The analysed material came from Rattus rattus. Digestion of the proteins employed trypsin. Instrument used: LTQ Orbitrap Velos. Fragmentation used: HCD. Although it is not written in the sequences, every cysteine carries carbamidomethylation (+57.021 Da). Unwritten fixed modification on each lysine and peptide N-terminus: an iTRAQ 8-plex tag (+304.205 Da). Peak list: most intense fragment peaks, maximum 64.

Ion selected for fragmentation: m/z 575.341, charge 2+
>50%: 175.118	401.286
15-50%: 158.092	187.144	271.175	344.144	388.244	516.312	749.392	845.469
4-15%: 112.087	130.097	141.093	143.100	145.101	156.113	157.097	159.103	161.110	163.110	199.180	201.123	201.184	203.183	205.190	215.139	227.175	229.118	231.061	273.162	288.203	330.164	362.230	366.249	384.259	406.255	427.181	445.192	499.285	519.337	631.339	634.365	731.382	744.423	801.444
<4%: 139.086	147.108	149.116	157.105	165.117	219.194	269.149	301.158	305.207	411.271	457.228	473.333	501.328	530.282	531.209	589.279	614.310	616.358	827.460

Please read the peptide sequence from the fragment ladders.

For precursor m/z 575.341 and charge 2+: neutral mass 1148.667 Da.

Starting from water plus a proton (19.018), the y series reads from the C-terminus:
y1 175.118: +156.100 = R
y2 288.203: +113.085 = L/I
y3 401.286: +113.083 = L/I
y4 516.312: +115.026 = D
y5 631.339: +115.027 = D
y6 744.423: +113.084 = L/I
Remainder from the last y ion to MH+: 405.25 = T with the terminal +304.21

Here is the b series, read from the N-terminus and starting from a proton (1.007):
b1 406.255: +405.248 = T with the terminal +304.21
b3 634.365: +228.110 = maybe D + L/I, or E + V, or M + P; order not shown
b4 749.392: +115.027 = D
End of the b ladder to MH+ - H2O: 382.27 = unidentified residues

The matched peptide is TIDDLLR, calculated mass 1148.671 Da. The masses do not tell L from I, so that choice is not read from the ladders.

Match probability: 99%
Fragment ions: 175.12 is y1 +R, 288.20 is y2 +L, 401.29 is y3 +L, 516.31 is y4 +D, 631.34 is y5 +D, 744.42 is y6 +I, 406.26 is b1 +T, 634.37 is b3 +ID, 749.39 is b4 +D, 157.11 is y1-H2O, 158.09 is y1-NH3, 271.18 is y2-NH3, 384.26 is y3-NH3, 499.29 is y4-NH3, 614.31 is y5-NH3, 501.33 is b2-H2O, 616.36 is b3-H2O, 731.38 is b4-H2O, 199.18 is int(LL-CO), 201.12 is int(ID-CO), 227.18 is int(LL), 229.12 is int(ID), 231.06 is int(DD), 344.14 is int(IDD), 457.23 is int(IDDL), 112.09 is immonium R-NH3, 305.21 is whole tag